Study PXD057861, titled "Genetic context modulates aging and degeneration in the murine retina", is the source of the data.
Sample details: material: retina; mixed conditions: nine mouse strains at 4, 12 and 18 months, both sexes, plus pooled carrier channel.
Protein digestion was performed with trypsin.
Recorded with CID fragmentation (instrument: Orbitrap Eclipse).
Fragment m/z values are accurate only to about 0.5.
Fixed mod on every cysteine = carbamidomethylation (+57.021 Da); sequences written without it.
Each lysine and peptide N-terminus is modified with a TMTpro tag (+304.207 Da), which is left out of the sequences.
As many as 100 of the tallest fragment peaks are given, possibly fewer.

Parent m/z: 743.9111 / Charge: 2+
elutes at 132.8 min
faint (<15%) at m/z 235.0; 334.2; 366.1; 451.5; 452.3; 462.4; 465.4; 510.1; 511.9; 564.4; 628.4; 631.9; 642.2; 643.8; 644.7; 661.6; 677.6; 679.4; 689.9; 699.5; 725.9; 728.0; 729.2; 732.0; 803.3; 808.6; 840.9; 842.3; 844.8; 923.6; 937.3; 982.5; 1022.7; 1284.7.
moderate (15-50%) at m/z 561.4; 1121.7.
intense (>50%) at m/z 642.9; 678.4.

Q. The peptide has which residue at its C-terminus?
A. Leucine or isoleucine, symbol L/I.

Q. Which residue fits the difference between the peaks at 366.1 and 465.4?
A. They sit 99.3 apart, and that matches valine (V) (residue mass 99.1).

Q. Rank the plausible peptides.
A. TVTAMDVVYAL
How sure: 99%

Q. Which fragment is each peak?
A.
366.1 y3
465.4 y4
808.6 b5
923.6 b6
1022.7 b7
1121.7 b8
1284.7 b9

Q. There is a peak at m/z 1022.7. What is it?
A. The peak at m/z 1022.7 is b7: the first 7 residues (TVTAMDV), charge 1+.

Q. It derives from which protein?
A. Histone H4 (H4c1, P62806), residues 81 to 91 (not unique: other genes encoding it, 1).